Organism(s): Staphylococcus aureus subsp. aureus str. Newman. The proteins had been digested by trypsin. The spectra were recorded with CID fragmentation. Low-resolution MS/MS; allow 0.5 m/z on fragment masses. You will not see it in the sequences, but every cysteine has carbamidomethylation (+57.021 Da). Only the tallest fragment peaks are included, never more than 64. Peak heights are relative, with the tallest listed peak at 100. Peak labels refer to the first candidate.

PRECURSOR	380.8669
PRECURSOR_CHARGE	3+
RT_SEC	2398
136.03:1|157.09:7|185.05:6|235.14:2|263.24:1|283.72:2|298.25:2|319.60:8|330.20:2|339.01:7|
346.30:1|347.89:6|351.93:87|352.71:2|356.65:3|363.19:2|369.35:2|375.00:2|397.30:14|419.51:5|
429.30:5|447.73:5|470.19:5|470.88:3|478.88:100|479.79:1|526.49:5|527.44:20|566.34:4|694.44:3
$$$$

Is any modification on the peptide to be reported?
Yes. The peptide carries the following: a heavy SILAC label on R9.

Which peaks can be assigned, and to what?
| m/z | ion |
|---|---|
| 298.25 | y2 |
| 429.30 | y3 |
| 566.34 | y4 |
| 283.72 | y4(2+) |
| 694.44 | y5 |
| 397.30 | y6(2+) |
| 319.60 | y7(3+) |
| 527.44 | y8(2+) |
| 351.93 | y8(3+) |
| 356.65 | b6(2+) |
| 330.20 | b3-18 |
| 157.09 | a2 |
| 478.88 | b8(2+) or y7(2+) |

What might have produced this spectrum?
SPYVQHMLR[Label:13C(6)15N(4)] (0.99)

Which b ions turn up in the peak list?
b6.

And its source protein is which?
Putative NAD(P)H nitroreductase SAV2523 (SAV2523, Q99RB2), residues 95 to 103.

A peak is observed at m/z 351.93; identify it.
m/z 351.93 = y8(3+); the last 8 residues (PYVQHMLR), charge 3+.

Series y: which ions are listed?
y2, y3, y4, y5, y6, y7 and y8.